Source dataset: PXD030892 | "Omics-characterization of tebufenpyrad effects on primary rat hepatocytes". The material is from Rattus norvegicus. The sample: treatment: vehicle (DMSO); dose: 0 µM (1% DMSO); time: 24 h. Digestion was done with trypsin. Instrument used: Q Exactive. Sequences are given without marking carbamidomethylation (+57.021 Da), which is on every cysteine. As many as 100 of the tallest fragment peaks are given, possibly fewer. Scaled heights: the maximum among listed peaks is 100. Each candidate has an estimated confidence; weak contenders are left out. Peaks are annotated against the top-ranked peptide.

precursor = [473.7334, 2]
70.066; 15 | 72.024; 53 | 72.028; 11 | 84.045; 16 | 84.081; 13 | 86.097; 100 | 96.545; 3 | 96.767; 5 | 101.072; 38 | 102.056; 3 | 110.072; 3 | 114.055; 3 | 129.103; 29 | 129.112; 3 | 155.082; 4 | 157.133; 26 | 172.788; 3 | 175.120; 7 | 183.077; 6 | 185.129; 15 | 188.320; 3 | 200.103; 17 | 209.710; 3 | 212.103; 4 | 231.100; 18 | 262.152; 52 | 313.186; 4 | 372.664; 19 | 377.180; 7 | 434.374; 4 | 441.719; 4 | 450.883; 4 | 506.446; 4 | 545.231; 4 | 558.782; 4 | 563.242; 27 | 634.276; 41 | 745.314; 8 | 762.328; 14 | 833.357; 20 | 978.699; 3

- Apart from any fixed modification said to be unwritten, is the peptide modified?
  Negative.

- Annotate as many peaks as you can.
  175.120 is y1 +R; 262.152 is y2 +S; 377.180 is y3 +D; 563.242 is y5 +GE; 634.276 is y6 +A; 762.328 is y7 +Q; 185.129 is b2 +IA; 313.186 is b3 +Q; 545.231 is y5-H2O; 745.314 is y7-NH3; 372.664 is y7-H2O^2+; 157.133 is a2; 200.103 is int AQ; 84.045 is immonium E-H2O; 86.097 is immonium L/I; 101.072 is immonium Q; 102.056 is immonium E

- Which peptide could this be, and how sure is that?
  IAQAGEDSR, near certain